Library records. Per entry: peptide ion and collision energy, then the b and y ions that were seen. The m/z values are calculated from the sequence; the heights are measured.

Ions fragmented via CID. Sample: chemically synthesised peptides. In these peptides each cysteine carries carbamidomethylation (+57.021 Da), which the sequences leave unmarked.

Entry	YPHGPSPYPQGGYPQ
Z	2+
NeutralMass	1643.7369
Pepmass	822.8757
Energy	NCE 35
#M/Z | norm. int. | Ion
244.129 | 20 | y2
398.182 | 2 | b3
407.193 | 2 | y3
521.235 | 2 | y5
591.272 | 2 | b11^2
619.783 | 4 | b12^2
639.289 | 7 | b6
692.818 | 2 | y13^2
701.315 | 20 | b13^2
736.341 | 4 | b7
741.344 | 5 | y14^2
746.347 | 31 | y7
749.841 | 20 | b14^2
899.405 | 29 | b8
909.410 | 1 | y8
996.457 | 2 | b9
1006.463 | 6 | y9
1124.516 | 11 | b10
1181.537 | 5 | b11
1190.548 | 1 | y11
1238.559 | 7 | b12
1247.569 | 3 | y12
1384.628 | 2 | y13
1401.622 | 100 | b13
$$$$

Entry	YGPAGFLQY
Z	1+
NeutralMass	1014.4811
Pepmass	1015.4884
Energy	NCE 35
#M/Z | norm. int. | Ion
310.140 | 1 | y2
318.145 | 2 | b3
389.182 | 4 | b4
423.224 | 2 | y3
446.203 | 6 | b5
570.292 | 3 | y4
593.272 | 43 | b6
627.314 | 6 | y5
706.356 | 71 | b7
795.404 | 82 | y7
834.414 | 100 | b8
852.425 | 9 | y8
$$$$

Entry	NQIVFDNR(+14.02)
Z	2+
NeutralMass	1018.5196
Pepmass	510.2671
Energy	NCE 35
#M/Z | norm. int. | Ion
189.135 | 4 | y1
243.109 | 55 | b2
303.178 | 19 | y2
356.193 | 62 | b3
389.216 | 3 | y6^2
418.204 | 15 | y3
453.246 | 6 | y7^2
455.261 | 36 | b4
565.273 | 61 | y4
602.330 | 6 | b5
664.341 | 100 | y5
717.357 | 14 | b6
777.425 | 91 | y6
831.400 | 2 | b7
905.484 | 2 | y7
$$$$

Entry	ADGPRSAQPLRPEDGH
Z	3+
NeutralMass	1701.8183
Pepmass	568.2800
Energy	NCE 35
#M/Z | norm. int. | Ion
213.098 | 11 | y2
328.125 | 2 | y3
460.733 | 7 | y8^2
554.221 | 4 | y5
575.310 | 4 | b11^2
603.797 | 2 | y11^2
681.847 | 24 | y12^2
688.357 | 11 | b13^2
710.322 | 4 | y6
745.871 | 100 | b14^2
758.884 | 4 | y14^2
774.382 | 70 | b15^2
783.374 | 20 | b8
920.458 | 7 | y8
$$$$

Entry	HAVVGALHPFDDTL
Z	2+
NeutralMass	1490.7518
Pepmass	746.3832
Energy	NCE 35
#M/Z | norm. int. | Ion
209.103 | 2 | b2
233.150 | 1 | y2
308.172 | 15 | b3
348.177 | 2 | y3
393.224 | 3 | b8^2
407.240 | 18 | b4
441.751 | 2 | b9^2
463.203 | 2 | y4
464.262 | 4 | b5
479.237 | 2 | y8^2
514.756 | 2 | y9^2
515.285 | 9 | b10^2
535.299 | 8 | b6
543.267 | 5 | y10^2
572.799 | 43 | b11^2
592.801 | 4 | y11^2
610.272 | 4 | y5
630.312 | 61 | b12^2
642.335 | 4 | y12^2
648.383 | 32 | b7
677.854 | 4 | y13^2
680.836 | 95 | b13^2
707.325 | 100 | y6
785.442 | 85 | b8
844.384 | 21 | y7
882.494 | 2 | b9
957.468 | 10 | y8
1028.505 | 8 | y9
1029.563 | 8 | b10
1085.526 | 38 | y10
1144.590 | 6 | b11
1184.595 | 37 | y11
1259.617 | 6 | b12
1283.663 | 41 | y12
1354.700 | 9 | y13
1360.664 | 3 | b13
$$$$

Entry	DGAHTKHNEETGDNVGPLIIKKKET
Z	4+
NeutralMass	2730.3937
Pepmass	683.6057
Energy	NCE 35
#M/Z | norm. int. | Ion
211.803 | 2 | y5^3
244.093 | 5 | b3
249.108 | 2 | y2
324.887 | 5 | y8^3
373.742 | 17 | y6^2
374.180 | 5 | b7^2
377.203 | 12 | y3
381.152 | 17 | b4
407.515 | 5 | b11^3
409.267 | 2 | y11^3
426.522 | 2 | b12^3
430.284 | 10 | y7^2
431.202 | 10 | b8^2
447.282 | 2 | y12^3
464.864 | 5 | b13^3
482.199 | 10 | b5
485.624 | 5 | y13^3
486.826 | 24 | y8^2
495.723 | 22 | b9^2
502.878 | 12 | b14^3
504.631 | 10 | y14^3
505.298 | 27 | y4
535.353 | 37 | y9^2
538.314 | 7 | y15^3
554.908 | 15 | b16^3
560.244 | 44 | b10^2
563.863 | 39 | y10^2
587.259 | 7 | b17^3
610.294 | 34 | b6
613.398 | 98 | y11^2
624.342 | 59 | y17^3
624.954 | 59 | b18^3
633.393 | 80 | y5
639.279 | 54 | b12^2
662.357 | 59 | y18^3
662.649 | 80 | b19^3
670.419 | 83 | y12^2
696.792 | 24 | b13^2
708.043 | 37 | y19^3
727.932 | 5 | y13^2
743.042 | 7 | b21^3
746.477 | 56 | y6
747.353 | 29 | b7
750.741 | 17 | y20^3
753.814 | 76 | b14^2
756.443 | 56 | y14^2
784.424 | 59 | y21^3
785.740 | 20 | b22^3
803.348 | 29 | b15^2
806.967 | 93 | y15^2
828.438 | 32 | b23^3
830.110 | 27 | y22^3
831.859 | 100 | b16^2
853.789 | 12 | y23^3
859.561 | 37 | y7
861.396 | 12 | b8
871.488 | 54 | y16^2
872.796 | 15 | y24^3
880.385 | 5 | b17^2
936.010 | 22 | y17^2
936.927 | 49 | b18^2
972.645 | 10 | y8
990.439 | 5 | b9
993.031 | 10 | y18^2
993.469 | 41 | b19^2
1050.011 | 15 | b20^2
1061.561 | 7 | y19^2
1069.698 | 15 | y9
1114.059 | 2 | b21^2
1119.481 | 5 | b10
1126.719 | 15 | y10
$$$$

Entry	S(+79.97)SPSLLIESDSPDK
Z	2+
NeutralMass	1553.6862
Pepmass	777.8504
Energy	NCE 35
#M/Z | norm. int. | Ion
255.038 | 1 | b2
262.140 | 3 | y2
352.090 | 2 | b3
359.193 | 29 | y3
439.122 | 4 | b4
446.225 | 45 | y4
502.251 | 5 | y9^2
552.207 | 17 | b5
558.793 | 5 | y10^2
561.251 | 18 | y5
602.309 | 2 | y11^2
648.284 | 57 | y6
650.835 | 100 | y12^2
665.291 | 14 | b6
694.351 | 9 | y13^2
778.375 | 1 | b7
890.410 | 93 | y8
907.417 | 3 | b8
994.449 | 5 | b9
1003.494 | 85 | y9
1109.476 | 8 | b10
1116.578 | 13 | y10
1196.508 | 7 | b11
1203.610 | 26 | y11
1300.663 | 7 | y12
1408.588 | 7 | b13
$$$$

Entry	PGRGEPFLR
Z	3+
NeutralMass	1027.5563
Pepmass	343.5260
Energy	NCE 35
#M/Z | norm. int. | Ion
156.095 | 2 | b3^2
175.119 | 6 | y1
184.606 | 5 | b4^2
249.127 | 82 | b5^2
266.666 | 66 | y4^2
288.203 | 28 | y2
297.653 | 14 | b6^2
368.204 | 2 | b4
371.188 | 7 | b7^2
427.730 | 2 | b8^2
435.271 | 20 | y3
437.748 | 5 | y7^2
466.259 | 100 | y8^2
497.247 | 26 | b5
532.324 | 32 | y4
$$$$

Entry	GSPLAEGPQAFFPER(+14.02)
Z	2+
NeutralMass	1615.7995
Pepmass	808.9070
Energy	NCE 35
#M/Z | norm. int. | Ion
318.177 | 1 | y2
355.198 | 2 | b4
415.230 | 37 | y3
426.235 | 9 | b5
503.261 | 2 | y8^2
531.772 | 6 | y9^2
555.277 | 19 | b6
562.298 | 37 | y4
596.293 | 9 | y10^2
612.299 | 14 | b7
631.812 | 8 | y11^2
688.354 | 17 | y12^2
709.352 | 30 | b8
736.880 | 100 | y13^2
780.404 | 15 | y6
837.410 | 6 | b9
908.447 | 11 | b10
1005.515 | 48 | y8
1055.516 | 19 | b11
1062.537 | 54 | y9
1191.579 | 33 | y10
1202.584 | 37 | b12
1262.616 | 13 | y11
1299.637 | 3 | b13
1375.700 | 2 | y12
1428.679 | 3 | b14
$$$$